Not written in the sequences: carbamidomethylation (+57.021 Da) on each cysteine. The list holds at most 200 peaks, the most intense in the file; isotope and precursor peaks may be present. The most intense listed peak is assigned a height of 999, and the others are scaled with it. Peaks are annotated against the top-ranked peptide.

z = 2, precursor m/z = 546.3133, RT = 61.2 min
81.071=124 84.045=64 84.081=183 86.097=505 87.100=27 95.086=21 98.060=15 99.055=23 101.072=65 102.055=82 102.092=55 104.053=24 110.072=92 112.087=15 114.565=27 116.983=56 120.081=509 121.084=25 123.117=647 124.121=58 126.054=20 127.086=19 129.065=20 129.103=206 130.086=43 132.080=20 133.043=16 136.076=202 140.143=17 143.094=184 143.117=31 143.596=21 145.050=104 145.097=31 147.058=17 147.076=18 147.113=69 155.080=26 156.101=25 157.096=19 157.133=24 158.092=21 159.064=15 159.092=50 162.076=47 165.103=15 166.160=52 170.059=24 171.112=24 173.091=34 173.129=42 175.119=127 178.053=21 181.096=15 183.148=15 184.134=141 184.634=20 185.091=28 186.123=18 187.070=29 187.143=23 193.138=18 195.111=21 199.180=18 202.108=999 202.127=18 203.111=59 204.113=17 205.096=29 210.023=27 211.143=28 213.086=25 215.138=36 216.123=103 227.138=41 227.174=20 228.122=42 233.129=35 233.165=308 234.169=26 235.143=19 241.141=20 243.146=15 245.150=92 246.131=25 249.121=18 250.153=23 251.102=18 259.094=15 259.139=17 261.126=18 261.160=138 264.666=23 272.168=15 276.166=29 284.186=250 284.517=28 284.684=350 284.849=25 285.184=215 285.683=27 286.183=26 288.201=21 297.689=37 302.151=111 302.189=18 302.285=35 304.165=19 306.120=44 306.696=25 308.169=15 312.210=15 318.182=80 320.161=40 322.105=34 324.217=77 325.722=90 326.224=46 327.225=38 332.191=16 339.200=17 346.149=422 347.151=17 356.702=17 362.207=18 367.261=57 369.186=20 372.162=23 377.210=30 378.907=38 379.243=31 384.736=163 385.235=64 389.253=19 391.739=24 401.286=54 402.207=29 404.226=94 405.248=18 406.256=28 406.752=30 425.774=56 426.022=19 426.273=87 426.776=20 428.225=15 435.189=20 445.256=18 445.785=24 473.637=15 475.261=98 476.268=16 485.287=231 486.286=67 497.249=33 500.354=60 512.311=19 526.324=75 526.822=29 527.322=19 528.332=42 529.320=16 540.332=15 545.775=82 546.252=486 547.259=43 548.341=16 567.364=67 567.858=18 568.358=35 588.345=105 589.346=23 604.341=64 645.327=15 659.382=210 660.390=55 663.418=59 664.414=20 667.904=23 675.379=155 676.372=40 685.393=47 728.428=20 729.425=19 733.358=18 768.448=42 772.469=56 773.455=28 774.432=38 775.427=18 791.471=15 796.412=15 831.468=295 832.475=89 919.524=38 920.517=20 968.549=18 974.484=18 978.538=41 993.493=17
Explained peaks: 175.12 is y1 +R, 276.17 is y2 +T, 377.21 is y3 +T, 604.34 is y5 +NL, 675.38 is y6 +A, 831.47 is y8 +GV, 978.54 is y9 +F, 261.16 is b2 +LF, 318.18 is b3 +G, 158.09 is y1-NH3, 259.14 is y2-NH3, 243.15 is b2-H2O, 233.17 is a2, 304.17 is int(FGV), 86.10 is imm. L/I, 112.09 is imm. R-NH3, 120.08 is imm. F, 87.10 is imm. L/I isotope, 121.08 is imm. F isotope, 234.17 is a2 isotope, 832.48 is y8 isotope
First choice: LFGVANLTTR 90%
Modifications: none | Chemical formula: C49H82N14O14 | Calculated mass: 1090.6135 Da | Bonds covered: 8 of 9 | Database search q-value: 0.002 | From protein: Mx2, Mx-like dynamin-related GTPase (Mx2, D8LCF6) | Residues: 306-315 | Species: Ectocarpus siliculosus

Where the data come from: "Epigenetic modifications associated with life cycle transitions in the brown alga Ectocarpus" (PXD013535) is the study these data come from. Biological source: Ectocarpus siliculosus. Sample conditions: strain: Ec32; material: histones from isolated nuclei; extract: acid-extracted histones, SDS-PAGE gel band, protease digest. The protein sample was treated with trypsin for digestion. The instrument in this experiment was Q Exactive HF-X; ions were fragmented by HCD.